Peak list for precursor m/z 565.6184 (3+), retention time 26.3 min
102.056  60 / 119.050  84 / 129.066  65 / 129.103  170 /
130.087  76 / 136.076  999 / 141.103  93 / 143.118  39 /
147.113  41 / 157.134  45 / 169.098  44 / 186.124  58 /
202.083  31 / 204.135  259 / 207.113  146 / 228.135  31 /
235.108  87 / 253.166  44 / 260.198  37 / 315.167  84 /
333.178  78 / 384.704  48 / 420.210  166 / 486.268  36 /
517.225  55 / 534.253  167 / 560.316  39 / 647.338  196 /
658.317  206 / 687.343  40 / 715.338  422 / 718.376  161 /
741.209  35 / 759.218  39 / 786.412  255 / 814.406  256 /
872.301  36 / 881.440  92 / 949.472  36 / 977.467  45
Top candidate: LRSEGDGVYALNSE(+57.02)K
Estimated confidence: fair, 75%
Peak identities: Imm-E = 102.056; y1-18 = 129.103; y1-17 = 130.087; Imm-Y = 136.076; y1 = 147.113; int NS = 202.083; int YA-28 = 207.113; int LN = 228.135; int YA = 235.108; b2-17 = 253.166; y2-18 = 315.167; y2 = 333.178; y3 = 420.210; b4 = 486.268; y4-17 = 517.225; y4 = 534.253; y5 = 647.338; b6 = 658.317; a7 = 687.343; b7 = 715.338; y6 = 718.376; a8 = 786.412; b8 = 814.406; y7 = 881.440; a9 = 949.472; b9 = 977.467

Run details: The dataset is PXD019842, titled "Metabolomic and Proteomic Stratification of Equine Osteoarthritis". The sample under study is from Equus caballus. Sample conditions: material: synovial fluid; extract: native (no depletion). Protein digestion was performed with trypsin. The instrument used was Q Exactive.